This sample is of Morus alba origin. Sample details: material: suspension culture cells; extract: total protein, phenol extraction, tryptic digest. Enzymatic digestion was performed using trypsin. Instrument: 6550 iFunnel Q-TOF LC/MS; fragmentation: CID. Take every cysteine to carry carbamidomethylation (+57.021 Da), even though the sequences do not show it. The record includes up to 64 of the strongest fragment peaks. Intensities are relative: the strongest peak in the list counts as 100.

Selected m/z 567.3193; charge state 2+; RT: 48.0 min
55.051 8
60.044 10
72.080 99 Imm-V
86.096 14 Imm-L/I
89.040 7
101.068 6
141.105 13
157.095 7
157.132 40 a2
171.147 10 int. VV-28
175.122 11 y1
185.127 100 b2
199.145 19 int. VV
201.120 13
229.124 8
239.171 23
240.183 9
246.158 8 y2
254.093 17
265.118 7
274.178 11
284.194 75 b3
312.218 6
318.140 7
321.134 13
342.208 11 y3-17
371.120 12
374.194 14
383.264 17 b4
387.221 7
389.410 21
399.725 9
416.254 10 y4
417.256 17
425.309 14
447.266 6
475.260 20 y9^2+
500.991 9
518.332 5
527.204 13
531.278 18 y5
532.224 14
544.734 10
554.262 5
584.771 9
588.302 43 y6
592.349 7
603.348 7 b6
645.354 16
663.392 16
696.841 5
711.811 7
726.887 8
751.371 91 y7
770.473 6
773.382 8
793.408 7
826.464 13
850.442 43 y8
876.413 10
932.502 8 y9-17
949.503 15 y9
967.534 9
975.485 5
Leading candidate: ALVVYGDGLAR
Estimated probability: 99%
Next best: none found
Modified residues: none; Chemical formula: C51H84N14O15; Monoisotopic mass: 1132.6241 Da; Share of listed intensity explained: 60%; Cleavages seen: 8 of 10; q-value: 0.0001; Precursor neutral mass: 1132.624 Da